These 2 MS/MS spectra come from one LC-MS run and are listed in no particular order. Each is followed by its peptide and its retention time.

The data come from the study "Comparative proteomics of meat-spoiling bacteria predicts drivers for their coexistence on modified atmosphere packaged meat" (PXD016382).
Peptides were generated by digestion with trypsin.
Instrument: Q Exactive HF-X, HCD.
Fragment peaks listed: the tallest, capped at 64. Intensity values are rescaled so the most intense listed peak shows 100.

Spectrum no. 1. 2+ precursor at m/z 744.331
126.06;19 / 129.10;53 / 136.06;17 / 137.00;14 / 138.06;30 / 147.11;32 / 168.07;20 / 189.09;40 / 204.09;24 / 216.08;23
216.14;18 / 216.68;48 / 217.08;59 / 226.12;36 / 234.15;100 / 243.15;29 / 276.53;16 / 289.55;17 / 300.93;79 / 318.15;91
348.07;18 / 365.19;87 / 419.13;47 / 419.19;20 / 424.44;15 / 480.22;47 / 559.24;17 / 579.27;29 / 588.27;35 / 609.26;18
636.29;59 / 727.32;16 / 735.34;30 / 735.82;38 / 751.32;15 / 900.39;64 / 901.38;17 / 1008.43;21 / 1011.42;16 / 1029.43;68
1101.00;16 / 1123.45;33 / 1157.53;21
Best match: SENKEYQEN(+0.98)MSK (confidence 99%)
Marked peaks: 147.11 y1 | 234.15 y2 | 365.19 y3 | 480.22 y4 | 609.26 y5 | 900.39 y7 | 1029.43 y8 | 1157.53 y9 | 579.27 y9^2 | 636.29 y10^2 | 217.08 b2 | 588.27 b5 | 751.32 b6 | 1008.43 b8 | 1123.45 b9 | 129.10 y1-H2O | 216.14 y2-H2O | 1011.42 y8-H2O | 189.09 a2 | 735.34 precursor-H2O^2 | 735.82 precursor-NH3^2 | 243.15 internal NK
RT: 23.8 min

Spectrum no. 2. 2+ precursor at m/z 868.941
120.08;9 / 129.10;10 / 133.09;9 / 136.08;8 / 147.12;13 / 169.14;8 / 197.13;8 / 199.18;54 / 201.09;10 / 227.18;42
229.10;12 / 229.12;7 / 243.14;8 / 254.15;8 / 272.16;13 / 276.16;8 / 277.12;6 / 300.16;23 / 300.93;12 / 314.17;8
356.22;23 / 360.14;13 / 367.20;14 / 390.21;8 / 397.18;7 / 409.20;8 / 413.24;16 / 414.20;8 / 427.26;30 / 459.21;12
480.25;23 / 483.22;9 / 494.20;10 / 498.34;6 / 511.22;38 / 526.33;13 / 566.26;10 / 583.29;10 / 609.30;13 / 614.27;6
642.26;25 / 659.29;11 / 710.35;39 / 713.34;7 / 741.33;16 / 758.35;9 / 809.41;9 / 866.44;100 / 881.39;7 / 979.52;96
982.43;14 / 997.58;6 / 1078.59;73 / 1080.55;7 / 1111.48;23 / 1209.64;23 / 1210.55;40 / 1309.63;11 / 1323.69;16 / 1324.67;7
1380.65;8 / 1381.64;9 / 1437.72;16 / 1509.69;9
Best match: AN(+0.98)LNNMVIGVTEGFEK (confidence 98%)
Marked peaks: 147.12 y1 | 276.16 y2 | 480.25 y4 | 609.30 y5 | 710.35 y6 | 809.41 y7 | 866.44 y8 | 979.52 y9 | 1078.59 y10 | 1209.64 y11 | 1323.69 y12 | 1437.72 y13 | 300.16 b3 | 414.20 b4 | 659.29 b6 | 758.35 b7 | 129.10 y1-H2O | 397.18 b4-NH3 | 511.22 b5-NH3 | 642.26 b6-NH3 | 741.33 b7-NH3 | 272.16 a3 | 229.10 internal NN | 229.12 internal N(+0.98)L | 277.12 internal FE | 360.14 internal NNM | 459.21 internal NNMV | 120.08 Imm-F
RT: 61.3 min